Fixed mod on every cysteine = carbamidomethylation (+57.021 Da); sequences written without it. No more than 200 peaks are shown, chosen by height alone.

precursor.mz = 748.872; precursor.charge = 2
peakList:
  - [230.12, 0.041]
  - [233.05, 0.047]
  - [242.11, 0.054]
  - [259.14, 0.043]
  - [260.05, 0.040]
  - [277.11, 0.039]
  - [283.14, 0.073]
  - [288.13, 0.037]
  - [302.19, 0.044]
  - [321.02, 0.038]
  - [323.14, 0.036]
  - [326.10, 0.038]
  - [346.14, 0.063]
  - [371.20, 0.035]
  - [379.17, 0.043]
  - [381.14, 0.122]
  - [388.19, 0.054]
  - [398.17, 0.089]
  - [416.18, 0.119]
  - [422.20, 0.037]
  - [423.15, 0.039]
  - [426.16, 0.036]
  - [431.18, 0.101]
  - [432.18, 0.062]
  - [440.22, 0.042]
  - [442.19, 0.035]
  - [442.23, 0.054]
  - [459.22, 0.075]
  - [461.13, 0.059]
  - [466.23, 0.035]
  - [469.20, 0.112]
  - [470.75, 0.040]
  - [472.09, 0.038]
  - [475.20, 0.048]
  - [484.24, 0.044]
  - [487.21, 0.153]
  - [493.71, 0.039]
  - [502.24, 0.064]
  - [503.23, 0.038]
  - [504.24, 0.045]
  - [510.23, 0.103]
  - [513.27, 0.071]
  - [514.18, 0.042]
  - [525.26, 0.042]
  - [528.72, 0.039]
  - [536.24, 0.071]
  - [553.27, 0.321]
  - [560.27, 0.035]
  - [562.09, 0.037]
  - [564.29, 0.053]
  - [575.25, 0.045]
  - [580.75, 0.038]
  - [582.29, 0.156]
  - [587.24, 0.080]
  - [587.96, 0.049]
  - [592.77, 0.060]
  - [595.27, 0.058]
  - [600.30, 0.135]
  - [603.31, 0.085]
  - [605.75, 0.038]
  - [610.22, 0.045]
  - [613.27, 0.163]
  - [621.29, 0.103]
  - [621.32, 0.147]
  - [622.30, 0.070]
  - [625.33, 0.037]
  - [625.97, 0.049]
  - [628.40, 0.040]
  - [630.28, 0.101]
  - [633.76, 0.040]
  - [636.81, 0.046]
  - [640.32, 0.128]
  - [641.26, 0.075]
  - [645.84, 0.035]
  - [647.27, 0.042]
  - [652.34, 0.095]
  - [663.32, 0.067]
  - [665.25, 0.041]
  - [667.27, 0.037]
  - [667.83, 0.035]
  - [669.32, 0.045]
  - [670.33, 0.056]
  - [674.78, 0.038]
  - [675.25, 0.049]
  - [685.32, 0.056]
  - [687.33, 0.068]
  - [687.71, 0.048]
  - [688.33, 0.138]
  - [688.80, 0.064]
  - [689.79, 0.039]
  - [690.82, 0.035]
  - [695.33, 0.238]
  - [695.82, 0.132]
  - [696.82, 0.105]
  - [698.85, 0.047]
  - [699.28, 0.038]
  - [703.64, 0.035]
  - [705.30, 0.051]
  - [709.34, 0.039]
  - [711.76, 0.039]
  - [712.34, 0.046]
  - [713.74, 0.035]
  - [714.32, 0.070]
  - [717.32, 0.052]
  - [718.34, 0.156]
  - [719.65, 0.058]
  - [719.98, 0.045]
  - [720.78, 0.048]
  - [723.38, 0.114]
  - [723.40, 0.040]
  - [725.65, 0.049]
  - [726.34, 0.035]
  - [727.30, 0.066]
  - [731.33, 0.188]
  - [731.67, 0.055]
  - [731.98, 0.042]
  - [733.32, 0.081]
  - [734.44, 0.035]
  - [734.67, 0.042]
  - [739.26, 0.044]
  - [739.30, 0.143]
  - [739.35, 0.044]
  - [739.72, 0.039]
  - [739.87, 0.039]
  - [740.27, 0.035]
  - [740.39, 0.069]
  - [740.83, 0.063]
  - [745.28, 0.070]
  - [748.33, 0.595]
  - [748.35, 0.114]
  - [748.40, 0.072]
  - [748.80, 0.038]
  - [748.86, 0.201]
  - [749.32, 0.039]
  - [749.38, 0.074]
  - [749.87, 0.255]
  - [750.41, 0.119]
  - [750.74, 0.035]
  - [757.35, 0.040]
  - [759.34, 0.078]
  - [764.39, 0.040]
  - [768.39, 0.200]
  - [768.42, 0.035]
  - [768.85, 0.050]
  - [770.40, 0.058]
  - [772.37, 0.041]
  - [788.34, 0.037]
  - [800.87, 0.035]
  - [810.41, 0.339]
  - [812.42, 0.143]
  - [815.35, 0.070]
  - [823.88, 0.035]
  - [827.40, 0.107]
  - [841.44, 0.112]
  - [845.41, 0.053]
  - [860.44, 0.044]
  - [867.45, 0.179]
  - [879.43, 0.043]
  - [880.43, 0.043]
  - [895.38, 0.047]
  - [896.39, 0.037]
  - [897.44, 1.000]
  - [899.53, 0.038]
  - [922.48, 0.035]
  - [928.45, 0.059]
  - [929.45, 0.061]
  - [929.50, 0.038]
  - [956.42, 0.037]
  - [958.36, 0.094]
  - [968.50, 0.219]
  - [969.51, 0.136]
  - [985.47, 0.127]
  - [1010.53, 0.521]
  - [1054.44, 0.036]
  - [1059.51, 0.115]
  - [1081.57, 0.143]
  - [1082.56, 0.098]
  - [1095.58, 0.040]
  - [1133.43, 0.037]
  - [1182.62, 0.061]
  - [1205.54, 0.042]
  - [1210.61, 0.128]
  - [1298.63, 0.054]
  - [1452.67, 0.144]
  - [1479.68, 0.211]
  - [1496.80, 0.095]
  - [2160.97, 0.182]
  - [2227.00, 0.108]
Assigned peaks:
y(4) 553.27
y(5) +V 652.34
y(6) +A 723.38
y(7) +S 810.41
y(8) +S 897.44
y(9) +L 1010.53
y(10) +A 1081.57
y(11) +E 1210.61
b(5) 416.18
b(6) +A 487.21
b(7) +L 600.30
b(8) +S 687.33
b(10) +SA 845.41
y(4)-NH3 536.24
y(8)-H2O 879.43
y(8)-H2O++ 440.22
b(6)-H2O 469.20
b(7)-H2O 582.29
b(8)-H2O 669.32
b(10)-H2O 827.40
a(5) 388.19
a(6) 459.22
parent-H2O++ 739.87
y(8)-H2O isotope 880.43
Sequence: SAGAEALSSAVSQYR
ID confidence: confident
PTMs: none
Calculated monoisotopic mass: 1495.7267 Da
Share of listed intensity explained: 25%
Cleavages seen: 8 of 14
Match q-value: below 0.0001
Residues whose order the peaks leave open: S1-A4, S12-R15

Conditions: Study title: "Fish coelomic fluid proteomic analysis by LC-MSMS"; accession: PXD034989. enzyme=trypsin. Run on timsTOF Pro.